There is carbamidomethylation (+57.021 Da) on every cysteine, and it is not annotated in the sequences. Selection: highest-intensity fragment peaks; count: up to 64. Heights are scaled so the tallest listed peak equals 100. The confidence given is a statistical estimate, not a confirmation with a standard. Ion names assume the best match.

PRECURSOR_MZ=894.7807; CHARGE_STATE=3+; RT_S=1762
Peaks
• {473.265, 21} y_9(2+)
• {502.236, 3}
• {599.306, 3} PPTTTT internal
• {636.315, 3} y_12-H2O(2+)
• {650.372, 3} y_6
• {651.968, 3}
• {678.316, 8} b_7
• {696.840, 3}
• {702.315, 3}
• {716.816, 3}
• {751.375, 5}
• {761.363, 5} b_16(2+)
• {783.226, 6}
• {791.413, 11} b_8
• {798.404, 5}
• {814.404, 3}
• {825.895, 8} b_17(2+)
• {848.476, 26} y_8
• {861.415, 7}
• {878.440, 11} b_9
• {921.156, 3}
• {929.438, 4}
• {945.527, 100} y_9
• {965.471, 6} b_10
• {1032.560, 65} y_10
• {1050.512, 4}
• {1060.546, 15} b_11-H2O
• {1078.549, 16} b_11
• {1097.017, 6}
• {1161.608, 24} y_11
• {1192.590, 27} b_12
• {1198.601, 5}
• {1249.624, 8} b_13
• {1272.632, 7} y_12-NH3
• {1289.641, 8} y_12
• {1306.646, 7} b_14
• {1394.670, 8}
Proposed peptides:
* SVGPAHELSSLNGGSQESPPTTTTSLK | 99%
Error: +2.2 ppm | Intensity explained: 84% | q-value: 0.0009 | Measured neutral mass: 2681.320 Da | Termini: one end was not made by the enzyme | Order not fixed by the main ion series: S1-E7, P20-T21, T22-K27

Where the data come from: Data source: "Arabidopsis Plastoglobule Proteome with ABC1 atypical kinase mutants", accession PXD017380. Source species: Arabidopsis thaliana. Conditions of this sample: strain: Col-0; time: 2.5 weeks growth; medium: soil, 16 hour photoperiod. Proteolytic enzyme: trypsin. The experiment used Q Exactive as its mass spectrometer.